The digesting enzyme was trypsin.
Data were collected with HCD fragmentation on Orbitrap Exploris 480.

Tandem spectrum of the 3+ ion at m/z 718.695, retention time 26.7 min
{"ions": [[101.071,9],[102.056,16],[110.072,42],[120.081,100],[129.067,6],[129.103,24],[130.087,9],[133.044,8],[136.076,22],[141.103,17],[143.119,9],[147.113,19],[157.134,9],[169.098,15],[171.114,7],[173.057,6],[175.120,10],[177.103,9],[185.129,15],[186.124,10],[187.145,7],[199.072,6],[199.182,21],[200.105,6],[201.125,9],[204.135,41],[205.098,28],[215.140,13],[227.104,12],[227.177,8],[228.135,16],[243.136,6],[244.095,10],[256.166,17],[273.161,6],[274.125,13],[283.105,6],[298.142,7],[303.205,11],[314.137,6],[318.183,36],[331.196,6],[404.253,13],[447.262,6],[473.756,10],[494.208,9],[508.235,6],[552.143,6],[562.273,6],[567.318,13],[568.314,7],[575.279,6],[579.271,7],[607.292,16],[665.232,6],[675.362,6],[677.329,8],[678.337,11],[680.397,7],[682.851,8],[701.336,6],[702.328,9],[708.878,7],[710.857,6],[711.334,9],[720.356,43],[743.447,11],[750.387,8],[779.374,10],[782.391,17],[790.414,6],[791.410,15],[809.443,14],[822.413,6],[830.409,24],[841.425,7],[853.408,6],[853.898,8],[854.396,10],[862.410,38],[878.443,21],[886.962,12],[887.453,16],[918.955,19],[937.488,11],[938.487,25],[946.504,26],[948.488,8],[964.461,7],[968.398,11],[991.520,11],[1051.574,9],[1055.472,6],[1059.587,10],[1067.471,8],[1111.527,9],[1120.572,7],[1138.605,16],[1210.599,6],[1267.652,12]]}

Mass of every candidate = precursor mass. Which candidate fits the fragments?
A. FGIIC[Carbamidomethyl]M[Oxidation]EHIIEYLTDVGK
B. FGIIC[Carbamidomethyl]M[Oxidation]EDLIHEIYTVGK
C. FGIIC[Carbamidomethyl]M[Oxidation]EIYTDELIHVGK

(B)
Matched b and y fragment ions: 9 for A, 16 for B and 9 for C.

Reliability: 99%
Peak identities:
immonium E	102.056
immonium H	110.072
immonium F	120.081
y_1-H2O	129.103
y_1-NH3	130.087
immonium C(cam)	133.044
immonium Y	136.076
y_1	147.113
a_2	177.103
y_2-H2O	186.124
y_2	204.135
b_2	205.098
y_3	303.205
b_3	318.183
y_4	404.253
y_8^2+	473.756
internal C[Carbamidomethyl]M[Oxidation]ED	552.143
y_5	567.318
y_6	680.397
y_12^2+	708.878
y_13^2+	782.391
y_7	809.443
y_14-CH4SO^2+	830.409
y_14-H2O^2+	853.408
y_14-NH3^2+	853.898
y_14-NH3^2+ isotope	854.396
y_14^2+	862.410
y_15^2+	918.955
y_8	946.504
y_9	1059.587